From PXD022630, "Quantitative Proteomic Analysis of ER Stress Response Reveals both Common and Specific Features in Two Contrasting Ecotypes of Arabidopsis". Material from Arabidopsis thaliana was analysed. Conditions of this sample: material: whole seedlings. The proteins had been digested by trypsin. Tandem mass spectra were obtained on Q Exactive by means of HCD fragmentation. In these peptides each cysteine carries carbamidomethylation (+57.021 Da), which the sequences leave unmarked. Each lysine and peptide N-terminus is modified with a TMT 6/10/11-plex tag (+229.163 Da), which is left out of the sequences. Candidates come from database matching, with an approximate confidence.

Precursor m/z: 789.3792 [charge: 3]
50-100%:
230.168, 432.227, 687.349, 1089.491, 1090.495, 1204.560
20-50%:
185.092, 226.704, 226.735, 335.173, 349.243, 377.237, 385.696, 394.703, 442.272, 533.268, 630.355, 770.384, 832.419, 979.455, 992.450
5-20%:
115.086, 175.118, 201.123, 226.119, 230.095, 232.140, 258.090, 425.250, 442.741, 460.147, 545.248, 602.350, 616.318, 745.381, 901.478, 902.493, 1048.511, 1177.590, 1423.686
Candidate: SDPSATLSSTTPCSDSTPLGR
Reliability: 0.99
Could also be: none in contention
Error: -4.8 ppm | Share of listed intensity explained: 54% | Residues whose order the peaks leave open: S1-D2, P3-S4, T6-L7, S8-T11, S16-T17, P18-L19
Peak identities: 175.118 (y1) | 185.092 (int. PS) | 201.123 (int. LS) | 230.095 (int. PC-CO) | 230.168 (cleaved tag) | 232.140 (y2) | 258.090 (int. PC) | 425.250 (y4-NH3) | 432.227 (b2) | 442.272 (y4) | 460.147 (int. PCSD) | 545.248 (y10++) | 616.318 (b4) | 630.355 (y6) | 687.349 (b5) | 745.381 (y7) | 770.384 (b6-H2O) | 832.419 (y8) | 901.478 (b7) | 902.493 (b7 isotope) | 992.450 (y9) | 1089.491 (y10)